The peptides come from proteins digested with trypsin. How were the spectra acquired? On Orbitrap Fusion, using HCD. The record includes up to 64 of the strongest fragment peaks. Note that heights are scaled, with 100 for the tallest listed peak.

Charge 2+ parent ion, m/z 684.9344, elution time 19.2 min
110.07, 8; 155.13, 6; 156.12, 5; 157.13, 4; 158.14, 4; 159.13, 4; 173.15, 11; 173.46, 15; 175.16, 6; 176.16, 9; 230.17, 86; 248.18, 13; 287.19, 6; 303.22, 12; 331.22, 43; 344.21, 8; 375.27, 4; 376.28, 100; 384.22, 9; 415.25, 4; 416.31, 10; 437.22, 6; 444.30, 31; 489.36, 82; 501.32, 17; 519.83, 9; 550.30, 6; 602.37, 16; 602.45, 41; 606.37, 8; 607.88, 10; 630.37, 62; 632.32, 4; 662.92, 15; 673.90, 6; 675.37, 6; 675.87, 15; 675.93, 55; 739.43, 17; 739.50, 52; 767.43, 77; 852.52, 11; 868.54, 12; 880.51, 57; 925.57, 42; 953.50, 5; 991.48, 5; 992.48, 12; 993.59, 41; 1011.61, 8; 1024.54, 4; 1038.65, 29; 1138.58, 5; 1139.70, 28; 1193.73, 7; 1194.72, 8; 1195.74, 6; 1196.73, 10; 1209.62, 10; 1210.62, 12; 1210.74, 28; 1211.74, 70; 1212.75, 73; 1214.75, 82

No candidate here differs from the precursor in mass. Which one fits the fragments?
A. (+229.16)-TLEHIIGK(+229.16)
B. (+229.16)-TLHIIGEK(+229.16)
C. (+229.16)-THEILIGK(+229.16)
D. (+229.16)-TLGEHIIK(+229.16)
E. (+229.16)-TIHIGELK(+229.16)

The answer is D. In terms of matched b and y ions, the counts are 7 for A, 7 for B, 5 for C, 16 for D and 9 for E.

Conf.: 99%
Marked peaks:
imm. H: 110.07
cleaved tag: 230.17
a1: 303.22
b1: 331.22
y1: 376.28
b5++: 384.22
a2: 416.31
int(LGEH): 437.22
b2: 444.30
y2: 489.36
b3: 501.32
y7++: 519.83
a4: 602.37
y3: 602.45
b4: 630.37
precursor-H2O++: 675.93
a5: 739.43
y4: 739.50
b5: 767.43
a6: 852.52
y5: 868.54
b6: 880.51
y6: 925.57
b7: 993.59
y7: 1038.65